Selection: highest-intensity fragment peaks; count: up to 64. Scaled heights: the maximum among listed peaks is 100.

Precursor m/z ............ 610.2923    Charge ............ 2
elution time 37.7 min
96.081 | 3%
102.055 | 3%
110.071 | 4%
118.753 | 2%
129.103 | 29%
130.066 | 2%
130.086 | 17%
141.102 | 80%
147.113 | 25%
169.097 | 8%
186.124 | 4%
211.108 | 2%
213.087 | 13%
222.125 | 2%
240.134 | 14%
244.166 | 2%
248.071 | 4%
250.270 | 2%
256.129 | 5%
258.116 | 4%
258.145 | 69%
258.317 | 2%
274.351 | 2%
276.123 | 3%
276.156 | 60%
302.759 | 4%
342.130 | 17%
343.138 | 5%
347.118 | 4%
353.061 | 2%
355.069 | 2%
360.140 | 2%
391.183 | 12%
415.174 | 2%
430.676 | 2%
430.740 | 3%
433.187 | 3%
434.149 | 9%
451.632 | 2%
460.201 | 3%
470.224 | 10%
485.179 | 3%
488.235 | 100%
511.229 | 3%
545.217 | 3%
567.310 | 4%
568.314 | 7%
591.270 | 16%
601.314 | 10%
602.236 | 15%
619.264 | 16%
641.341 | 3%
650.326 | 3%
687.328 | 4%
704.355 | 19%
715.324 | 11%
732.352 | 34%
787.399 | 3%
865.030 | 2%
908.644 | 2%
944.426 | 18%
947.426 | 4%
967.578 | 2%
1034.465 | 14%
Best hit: K[+57.0215]SC[+57.0215]WIPDEK (prob. 55%); alternatively [+57.0215]-KSC[+57.0215]WIPDEK (prob. 30%)
Measured neutral mass: 1218.570 Da
Annotation, taking the likeliest candidate: 147.11 y1 | 276.16 y2 | 391.18 y3 | 488.24 y4 | 601.31 y5 | 787.40 y6 | 947.43 y7 | 1034.47 y8 | 433.19 b3 | 619.26 b4 | 732.35 b5 | 944.43 b7 | 129.10 y1-H2O | 130.09 y1-NH3 | 258.15 y2-H2O | 470.22 y4-H2O | 256.13 b2-NH3 | 415.17 b3-H2O | 602.24 b4-NH3 | 715.32 b5-NH3 | 591.27 a4 | 704.36 a5 | 213.09 internal PD | 248.07 internal SC[+57.0215] | 342.13 internal PDE | 347.12 internal C[+57.0215]W | 434.15 internal SC[+57.0215]W | 460.20 internal C[+57.0215]WI | 102.06 imm. E

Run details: Sample species: Drosophila melanogaster. Experimental condition: material: flight muscle. Proteins were cut into peptides with trypsin. Spectra were recorded on Q Exactive HF using HCD fragmentation.